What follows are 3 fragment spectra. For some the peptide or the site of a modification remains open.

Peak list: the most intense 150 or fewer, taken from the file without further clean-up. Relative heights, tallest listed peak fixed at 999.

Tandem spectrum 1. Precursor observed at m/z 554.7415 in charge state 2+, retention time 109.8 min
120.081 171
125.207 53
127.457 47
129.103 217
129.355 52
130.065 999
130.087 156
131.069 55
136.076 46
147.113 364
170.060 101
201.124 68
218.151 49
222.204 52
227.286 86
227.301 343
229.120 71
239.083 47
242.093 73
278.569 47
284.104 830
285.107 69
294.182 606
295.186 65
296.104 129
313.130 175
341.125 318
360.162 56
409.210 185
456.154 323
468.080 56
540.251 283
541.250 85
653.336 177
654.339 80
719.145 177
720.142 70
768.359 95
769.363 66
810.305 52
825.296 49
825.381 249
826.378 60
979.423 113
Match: WN(-17.03)GDIMDFK - 75%; none of these - 25%
Precursor neutral mass: 1107.468 Da
Matched peaks: 147.11 y1 | 294.18 y2 | 409.21 y3 | 540.25 y4 | 653.34 y5 | 768.36 y6 | 825.38 y7 | 284.10 b2 | 341.13 b3 | 456.15 b4 | 129.10 y1-H2O | 130.09 y1-NH3 | 313.13 a3 | 201.12 internal-DI-CO | 229.12 internal-DI | 360.16 internal-DIM | 120.08 Imm-F | 285.11 b2 M+1 | 295.19 y2 M+1 | 541.25 y4 M+1 | 654.34 y5 M+1 | 769.36 y6 M+1 | 826.38 y7 M+1

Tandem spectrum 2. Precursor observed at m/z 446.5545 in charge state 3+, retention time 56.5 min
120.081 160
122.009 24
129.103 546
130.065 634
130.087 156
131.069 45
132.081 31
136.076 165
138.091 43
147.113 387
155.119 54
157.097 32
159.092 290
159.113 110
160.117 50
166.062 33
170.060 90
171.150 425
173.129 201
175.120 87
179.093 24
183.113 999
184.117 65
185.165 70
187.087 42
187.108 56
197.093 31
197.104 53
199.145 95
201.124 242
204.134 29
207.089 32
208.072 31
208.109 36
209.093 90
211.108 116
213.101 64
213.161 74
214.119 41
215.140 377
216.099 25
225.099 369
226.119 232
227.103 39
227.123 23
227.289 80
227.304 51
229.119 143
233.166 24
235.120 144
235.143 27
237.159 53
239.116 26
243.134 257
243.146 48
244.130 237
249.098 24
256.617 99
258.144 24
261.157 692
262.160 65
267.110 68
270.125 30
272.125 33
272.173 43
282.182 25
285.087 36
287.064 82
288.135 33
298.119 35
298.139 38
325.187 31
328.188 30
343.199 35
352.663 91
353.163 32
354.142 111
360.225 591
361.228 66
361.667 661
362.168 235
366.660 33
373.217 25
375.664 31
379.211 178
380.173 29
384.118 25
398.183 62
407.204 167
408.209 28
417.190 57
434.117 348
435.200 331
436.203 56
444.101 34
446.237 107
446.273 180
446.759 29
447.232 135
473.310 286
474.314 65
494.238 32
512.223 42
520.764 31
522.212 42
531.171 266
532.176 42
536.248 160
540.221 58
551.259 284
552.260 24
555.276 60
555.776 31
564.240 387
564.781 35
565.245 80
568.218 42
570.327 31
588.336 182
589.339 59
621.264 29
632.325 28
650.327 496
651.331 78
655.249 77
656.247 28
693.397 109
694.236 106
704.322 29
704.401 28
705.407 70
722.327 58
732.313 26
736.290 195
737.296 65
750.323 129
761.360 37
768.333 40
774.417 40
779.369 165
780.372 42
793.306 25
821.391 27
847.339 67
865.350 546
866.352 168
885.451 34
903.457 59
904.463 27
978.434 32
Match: EVS(-18.01)HEWDLVNK - 90%
Calculated monoisotopic mass: 1336.6412 Da
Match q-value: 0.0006
Precursor neutral mass: 1336.642 Da
Matched peaks: 147.11 y1 | 261.16 y2 | 360.23 y3 | 473.31 y4 | 237.16 y4++ | 588.34 y5 | 774.42 y6 | 903.46 y7 | 520.76 y8++ | 555.28 y9++ | 229.12 b2 | 298.14 b3 | 435.20 b4 | 564.24 b5 | 750.32 b6 | 375.66 b6++ | 865.35 b7 | 978.43 b8 | 129.10 y1-H2O | 130.09 y1-NH3 | 243.15 y2-H2O | 244.13 y2-NH3 | 343.20 y3-NH3 | 570.33 y5-H2O | 885.45 y7-H2O | 211.11 b2-H2O | 417.19 b4-H2O | 732.31 b6-H2O | 366.66 b6-H2O++ | 847.34 b7-H2O | 201.12 a2 | 407.20 a4 | 536.25 a5 | 722.33 a6 | 328.19 internal-DLV | 522.21 internal-S(-18.01)HEW | 568.22 internal-HEWD | 159.09 Imm-W | 262.16 y2 M+1 | 361.23 y3 M+1 | 408.21 a4 M+1 | 436.20 b4 M+1 | 474.31 y4 M+1 | 555.78 y9++ M+1 | 565.25 b5 M+1 | 589.34 y5 M+1 | 866.35 b7 M+1 | 904.46 y7 M+1

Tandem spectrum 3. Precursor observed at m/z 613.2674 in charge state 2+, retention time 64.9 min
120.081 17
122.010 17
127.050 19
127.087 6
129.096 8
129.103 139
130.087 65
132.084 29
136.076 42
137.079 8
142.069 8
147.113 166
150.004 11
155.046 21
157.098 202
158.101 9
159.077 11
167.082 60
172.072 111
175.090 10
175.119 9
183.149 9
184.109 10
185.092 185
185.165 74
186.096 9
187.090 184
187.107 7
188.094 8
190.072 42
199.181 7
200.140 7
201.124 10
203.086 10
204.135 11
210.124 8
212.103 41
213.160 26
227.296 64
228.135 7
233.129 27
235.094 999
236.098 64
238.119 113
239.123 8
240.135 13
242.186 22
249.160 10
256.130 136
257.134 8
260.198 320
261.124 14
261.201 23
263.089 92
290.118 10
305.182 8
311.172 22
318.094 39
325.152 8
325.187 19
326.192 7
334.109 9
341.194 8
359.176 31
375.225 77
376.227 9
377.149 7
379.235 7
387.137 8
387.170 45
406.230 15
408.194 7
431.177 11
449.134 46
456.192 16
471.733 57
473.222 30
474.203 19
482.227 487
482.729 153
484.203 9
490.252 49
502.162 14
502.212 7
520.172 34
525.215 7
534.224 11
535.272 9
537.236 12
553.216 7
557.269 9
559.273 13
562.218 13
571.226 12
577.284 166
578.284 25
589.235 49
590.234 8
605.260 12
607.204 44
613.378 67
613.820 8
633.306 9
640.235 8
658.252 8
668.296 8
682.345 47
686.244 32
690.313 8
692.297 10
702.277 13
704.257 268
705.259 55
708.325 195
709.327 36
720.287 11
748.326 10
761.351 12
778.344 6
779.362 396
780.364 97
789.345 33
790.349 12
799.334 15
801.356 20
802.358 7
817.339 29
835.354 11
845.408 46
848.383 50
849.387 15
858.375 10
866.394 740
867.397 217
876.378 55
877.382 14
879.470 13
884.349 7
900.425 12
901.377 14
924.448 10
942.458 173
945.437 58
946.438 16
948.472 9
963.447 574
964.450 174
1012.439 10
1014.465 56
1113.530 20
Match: C(+45.99)IPSAMSDDLK - 99%
Calculated monoisotopic mass: 1224.5189 Da
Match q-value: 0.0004
Precursor neutral mass: 1224.520 Da
Matched peaks: 147.11 y1 | 260.20 y2 | 375.23 y3 | 490.25 y4 | 577.28 y5 | 708.33 y6 | 779.36 y7 | 866.39 y8 | 963.45 y9 | 482.23 y9++ | 263.09 b2 | 129.10 y1-H2O | 130.09 y1-NH3 | 242.19 y2-H2O | 473.22 y4-NH3 | 559.27 y5-H2O | 690.31 y6-H2O | 761.35 y7-H2O | 848.38 y8-H2O | 945.44 y9-H2O | 122.01 a1 | 235.09 a2 | 157.10 internal-PS-CO | 159.08 internal-SA | 167.08 internal-PS-H2O | 175.09 internal-AM-CO | 185.09 internal-PS | 203.09 internal-AM | 238.12 internal-PSA-H2O | 256.13 internal-PSA | 290.12 internal-SAM | 318.09 internal-SDD | 334.11 internal-MSD | 377.15 internal-SAMS | 387.17 internal-PSAM | 431.18 internal-SDDL | 449.13 internal-MSDD | 474.20 internal-PSAMS | 158.10 internal-PS-CO M+1 | 186.10 internal-PS M+1 | 236.10 a2 M+1 | 239.12 internal-PSA-H2O M+1 | 257.13 internal-PSA M+1 | 261.20 y2 M+1 | 376.23 y3 M+1 | 482.73 y9++ M+1 | 578.28 y5 M+1 | 709.33 y6 M+1 | 780.36 y7 M+1 | 849.39 y8-H2O M+1 | 867.40 y8 M+1 | 946.44 y9-H2O M+1 | 964.45 y9 M+1

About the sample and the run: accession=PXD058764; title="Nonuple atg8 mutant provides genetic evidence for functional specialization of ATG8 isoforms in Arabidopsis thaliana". The biological source of the sample is Arabidopsis thaliana. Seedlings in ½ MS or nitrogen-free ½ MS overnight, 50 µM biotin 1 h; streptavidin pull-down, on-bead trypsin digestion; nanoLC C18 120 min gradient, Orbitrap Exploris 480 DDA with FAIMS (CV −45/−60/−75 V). Sample details: strain: Col-0; material: seedlings, 7-day-old; extract: streptavidin pull-down of biotinylated proteins, on-bead trypsin digest. The digest was prepared with trypsin. Precursors were fragmented using HCD; instrument: Orbitrap Exploris 480.